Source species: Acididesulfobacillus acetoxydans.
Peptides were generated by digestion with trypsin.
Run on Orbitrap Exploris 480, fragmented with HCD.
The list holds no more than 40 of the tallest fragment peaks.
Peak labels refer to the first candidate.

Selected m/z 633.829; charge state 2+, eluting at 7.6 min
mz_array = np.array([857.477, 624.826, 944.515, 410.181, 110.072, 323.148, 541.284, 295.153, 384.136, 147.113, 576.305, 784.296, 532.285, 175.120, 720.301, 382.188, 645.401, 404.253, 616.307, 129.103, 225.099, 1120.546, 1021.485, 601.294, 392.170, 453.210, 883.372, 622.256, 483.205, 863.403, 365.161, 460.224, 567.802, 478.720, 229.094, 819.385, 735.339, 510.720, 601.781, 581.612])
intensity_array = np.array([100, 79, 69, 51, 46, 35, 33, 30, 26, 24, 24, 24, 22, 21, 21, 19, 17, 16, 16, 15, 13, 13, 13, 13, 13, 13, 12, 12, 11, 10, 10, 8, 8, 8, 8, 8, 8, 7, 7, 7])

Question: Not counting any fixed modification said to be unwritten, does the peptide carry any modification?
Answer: The answer is no.

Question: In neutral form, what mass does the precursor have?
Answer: From (m/z − 1.00728) × 2 we get 1265.643 Da.

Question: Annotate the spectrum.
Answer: y1 +K at 147.113; y4 +TGV at 404.253; y6 +IQ at 645.401; y8 +PD at 857.477; y9 +S at 944.515; y10(2+) +H at 541.284; b4 at 323.148; b5 +S at 410.181; b7 +PD at 622.256; b8 +I at 735.339; b9 +Q at 863.403; b11 +TG at 1021.485; b12 +V at 1120.546; y1-H2O at 129.103; y10-H2O(2+) at 532.285; y11-H2O(2+) at 567.802; b5-H2O at 392.170; a4 at 295.153; a5 at 382.188; precursor-H2O(2+) at 624.826; internal HS at 225.099; H immonium at 110.072

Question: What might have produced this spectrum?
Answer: GGAHSPDIQTGVK, probability 99%

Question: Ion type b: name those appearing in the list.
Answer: b4, b5, b7, b8, b9, b11 and b12.

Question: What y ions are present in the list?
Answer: y1, y4, y6, y8, y9 and y10.

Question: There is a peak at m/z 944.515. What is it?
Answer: That peak, m/z 944.515, is y9: the last 9 residues (SPDIQTGVK), charge 1+.

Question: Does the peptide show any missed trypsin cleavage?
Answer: Zero missed sites.